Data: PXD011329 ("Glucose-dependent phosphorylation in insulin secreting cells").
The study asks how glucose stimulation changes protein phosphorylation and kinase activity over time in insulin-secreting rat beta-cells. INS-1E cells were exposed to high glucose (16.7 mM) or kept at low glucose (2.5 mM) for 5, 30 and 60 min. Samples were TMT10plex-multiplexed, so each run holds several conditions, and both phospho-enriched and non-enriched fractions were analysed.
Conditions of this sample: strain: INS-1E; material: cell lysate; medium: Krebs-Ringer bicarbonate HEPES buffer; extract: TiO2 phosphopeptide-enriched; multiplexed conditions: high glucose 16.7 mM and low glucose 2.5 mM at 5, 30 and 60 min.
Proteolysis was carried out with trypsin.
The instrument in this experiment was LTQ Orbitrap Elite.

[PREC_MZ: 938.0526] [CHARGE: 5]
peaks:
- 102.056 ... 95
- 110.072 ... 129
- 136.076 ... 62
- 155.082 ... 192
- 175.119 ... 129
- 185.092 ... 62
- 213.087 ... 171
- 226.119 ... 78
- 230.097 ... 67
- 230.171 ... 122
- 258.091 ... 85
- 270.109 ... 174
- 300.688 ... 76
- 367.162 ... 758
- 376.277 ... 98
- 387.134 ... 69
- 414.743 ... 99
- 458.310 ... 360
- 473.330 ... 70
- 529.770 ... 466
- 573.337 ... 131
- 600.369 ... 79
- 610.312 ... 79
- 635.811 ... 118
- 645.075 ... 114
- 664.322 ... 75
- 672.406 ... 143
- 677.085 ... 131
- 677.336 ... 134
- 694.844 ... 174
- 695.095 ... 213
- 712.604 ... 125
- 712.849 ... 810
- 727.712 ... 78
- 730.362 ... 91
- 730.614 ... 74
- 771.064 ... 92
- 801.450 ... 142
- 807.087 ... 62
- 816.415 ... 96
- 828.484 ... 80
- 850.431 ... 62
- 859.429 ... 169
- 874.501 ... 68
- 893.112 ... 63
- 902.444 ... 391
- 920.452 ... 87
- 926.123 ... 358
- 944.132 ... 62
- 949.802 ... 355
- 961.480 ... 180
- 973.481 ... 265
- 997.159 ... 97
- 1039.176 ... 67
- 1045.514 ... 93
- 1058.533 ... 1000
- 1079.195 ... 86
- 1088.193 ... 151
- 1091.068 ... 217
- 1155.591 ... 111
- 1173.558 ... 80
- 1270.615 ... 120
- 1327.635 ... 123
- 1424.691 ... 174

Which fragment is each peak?
y1 +R: 175.119
y4 +GLL: 458.310
y5 +D: 573.337
y6 +V: 672.406
y7 +E: 801.450
y8 +C(+57.02): 961.480
y9 +P: 1058.533
y9++: 529.770
y10 +D: 1173.558
y11 +P: 1270.615
y11++: 635.811
y12 +G: 1327.635
y12++: 664.322
y13 +P: 1424.691
y13++: 712.849
b3 +(+229.16)-RVD: 600.369
b3++: 300.688
b5 +ID: 828.484
b5++: 414.743
b8++ +EFD: 610.312
b14++: 1091.068
b14+++: 727.712
b15++ +E: 1155.591
b16+++ +H: 816.415
b17+++ +E: 859.429
b18+++ +E: 902.444
b19+++ +A: 926.123
b20+++ +A: 949.802
b21+++ +A: 973.481
b22+++ +A: 997.159
b25+++ +SGE: 1088.193
int PG: 155.082
int PD-CO: 185.092
int PD: 213.087
int PC(+57.02)-CO: 230.097
int PC(+57.02): 258.091
int GPD: 270.109
int PGPD: 367.162
int PC(+57.02)E: 387.134
imm E: 102.056
imm H: 110.072
whole tag: 230.171

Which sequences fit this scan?
(+229.16)-RVDIDEFDENK(+229.16)FVDEHEEAAAASGEPGPDPC(+57.02)EVDGLLR
Confidence: 99%

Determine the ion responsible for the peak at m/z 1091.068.
The peak at m/z 1091.068 is the ion b14++, which here means the first 14 residues (RVDIDEFDENKFVD), charge 2+.

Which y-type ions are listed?
y1, y4, y5, y6, y7, y8, y9, y10, y11, y12 and y13.

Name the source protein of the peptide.
Actin-related protein 2/3 complex subunit 5-like protein (Arpc5l, A1L108), residues 12 to 49.